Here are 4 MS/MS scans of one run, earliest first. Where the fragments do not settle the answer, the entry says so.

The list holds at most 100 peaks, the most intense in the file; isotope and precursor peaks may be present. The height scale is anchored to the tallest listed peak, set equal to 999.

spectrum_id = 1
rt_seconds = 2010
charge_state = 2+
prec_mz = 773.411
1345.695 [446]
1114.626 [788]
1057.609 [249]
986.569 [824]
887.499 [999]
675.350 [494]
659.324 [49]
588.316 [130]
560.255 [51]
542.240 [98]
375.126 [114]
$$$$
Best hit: SLGC[Propionamide]GAVLVSGNELR, likely, 75%
Neutral mass: 1544.807 Da
Peak labels: 588.316 y5; 675.350 y6; 887.499 y8; 986.569 y9; 1057.609 y10; 1114.626 y11; 1345.695 y13; 560.255 b6; 659.324 b7; 542.240 b6-H2O

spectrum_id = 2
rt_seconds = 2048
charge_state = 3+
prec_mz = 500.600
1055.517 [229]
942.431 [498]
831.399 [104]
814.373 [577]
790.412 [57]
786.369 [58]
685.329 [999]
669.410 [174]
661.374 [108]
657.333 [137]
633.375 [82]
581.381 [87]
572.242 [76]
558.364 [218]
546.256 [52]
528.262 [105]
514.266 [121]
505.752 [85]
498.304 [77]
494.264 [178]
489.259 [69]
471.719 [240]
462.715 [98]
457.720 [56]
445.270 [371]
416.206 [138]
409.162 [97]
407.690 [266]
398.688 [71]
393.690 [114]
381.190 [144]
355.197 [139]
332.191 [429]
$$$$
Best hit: IRDLYEQLIANK with an aluminium ion in place of three protons (+23.958 Da) (unlocalised), very likely, 90%
From protein: Phosphoribulokinase, chloroplastic (At1g32060, P25697) | Residues: 375-386 | Neutral mass: 1498.778 Da
Peak labels: 332.191 y3; 558.364 y5; 498.304 b4; 661.374 b5; 814.373 b6; 407.690 b6^2; 942.431 b7; 471.719 b7^2; 1055.517 b8; 528.262 b8^2; 398.688 b6-H2O^2; 462.715 b7-H2O^2; 633.375 a5

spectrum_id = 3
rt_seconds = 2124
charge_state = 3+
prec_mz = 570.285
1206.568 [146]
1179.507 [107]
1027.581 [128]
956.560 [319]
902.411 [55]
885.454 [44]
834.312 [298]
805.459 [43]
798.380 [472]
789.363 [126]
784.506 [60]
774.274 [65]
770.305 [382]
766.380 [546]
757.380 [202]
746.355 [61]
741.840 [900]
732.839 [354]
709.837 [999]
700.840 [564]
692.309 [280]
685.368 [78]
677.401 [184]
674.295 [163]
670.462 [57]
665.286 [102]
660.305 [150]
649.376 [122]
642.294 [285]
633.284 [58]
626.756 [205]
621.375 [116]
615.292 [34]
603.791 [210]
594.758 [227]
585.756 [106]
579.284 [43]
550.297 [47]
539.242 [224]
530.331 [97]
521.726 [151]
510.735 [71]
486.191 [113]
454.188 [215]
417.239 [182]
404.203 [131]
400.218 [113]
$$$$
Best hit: ILVIEGLHPM[Oxidation]FDER and an aluminium ion in place of three protons (+23.958 Da), position not fixed by the fragments, long shot, 35%
Neutral mass: 1707.833 Da
Peak labels: 834.312 y6; 486.191 y7^2; 692.309 y11^2; 741.840 y12^2; 798.380 y13^2; 454.188 y7-CH4SO^2; 626.756 y10-H2O^2; 660.305 y11-CH4SO^2; 732.839 y12-H2O^2; 789.363 y13-H2O^2

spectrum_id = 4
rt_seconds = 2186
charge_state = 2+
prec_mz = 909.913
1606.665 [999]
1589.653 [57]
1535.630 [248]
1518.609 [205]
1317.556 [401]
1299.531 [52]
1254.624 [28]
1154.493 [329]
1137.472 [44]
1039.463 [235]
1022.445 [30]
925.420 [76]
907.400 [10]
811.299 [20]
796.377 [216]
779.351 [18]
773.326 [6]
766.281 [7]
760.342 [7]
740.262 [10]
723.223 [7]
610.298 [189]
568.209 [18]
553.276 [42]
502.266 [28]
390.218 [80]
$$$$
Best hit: VIAW[Dioxidation]YDNEWGYSQR, very likely, 90%
Elemental formula: C83H111N21O26 | Monoisotopic mass: 1817.8009 Da | Neutral mass: 1817.811 Da
Peak labels: 553.276 y4; 610.298 y5; 796.377 y6; 925.420 y7; 1039.463 y8; 1154.493 y9; 1317.556 y10; 1535.630 y11; 1606.665 y12; 502.266 b4; 779.351 y6-NH3; 1022.445 y8-NH3; 1137.472 y9-NH3; 1518.609 y11-NH3; 568.209 AW[Dioxidation]YD internal

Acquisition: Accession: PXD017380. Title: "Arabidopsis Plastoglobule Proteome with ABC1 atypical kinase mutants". Taxonomy: Arabidopsis thaliana. Recorded for this sample: strain: Col-0; time: 2.5 weeks growth; medium: soil, 16 hour photoperiod. Protein cleavage by trypsin. The mass spectrometer was Q Exactive.